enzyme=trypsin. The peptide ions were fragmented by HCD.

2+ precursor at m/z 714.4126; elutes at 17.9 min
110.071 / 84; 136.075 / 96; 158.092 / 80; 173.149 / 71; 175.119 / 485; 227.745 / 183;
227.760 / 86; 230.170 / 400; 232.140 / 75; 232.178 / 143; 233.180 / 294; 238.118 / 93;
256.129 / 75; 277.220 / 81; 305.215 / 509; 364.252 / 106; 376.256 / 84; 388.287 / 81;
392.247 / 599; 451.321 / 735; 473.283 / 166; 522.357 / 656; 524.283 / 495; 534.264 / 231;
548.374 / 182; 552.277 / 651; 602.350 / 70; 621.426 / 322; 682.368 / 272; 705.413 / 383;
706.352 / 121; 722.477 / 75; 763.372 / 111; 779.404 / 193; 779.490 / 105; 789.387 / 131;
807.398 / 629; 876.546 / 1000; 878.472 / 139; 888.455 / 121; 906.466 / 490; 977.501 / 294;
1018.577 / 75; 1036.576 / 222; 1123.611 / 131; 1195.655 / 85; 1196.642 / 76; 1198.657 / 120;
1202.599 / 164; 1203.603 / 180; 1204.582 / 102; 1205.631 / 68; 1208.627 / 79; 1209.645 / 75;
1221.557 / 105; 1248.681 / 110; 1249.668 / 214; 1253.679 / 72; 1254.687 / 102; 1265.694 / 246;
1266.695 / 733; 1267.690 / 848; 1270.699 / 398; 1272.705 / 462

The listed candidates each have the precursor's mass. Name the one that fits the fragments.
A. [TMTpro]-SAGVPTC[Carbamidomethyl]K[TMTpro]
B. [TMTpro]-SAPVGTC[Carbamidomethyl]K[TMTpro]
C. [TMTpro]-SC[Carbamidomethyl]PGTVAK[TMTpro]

Choice C ([TMTpro]-SC[Carbamidomethyl]PGTVAK[TMTpro]).

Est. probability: 0.99
Fragment ions:
ion	m/z
int PGT-H2O	238.118
int PGT	256.129
intact tag	305.215
a1	364.252
b1	392.247
y1	451.321
y2	522.357
a2	524.283
b2-H2O	534.264
b2	552.277
y3	621.426
precursor-H2O++	705.413
b4	706.352
y4	722.477
a5	779.404
y5	779.490
b5-H2O	789.387
b5	807.398
y6	876.546
a6	878.472
b6-H2O	888.455
b6	906.466
b7	977.501
y7-H2O	1018.577
y7	1036.576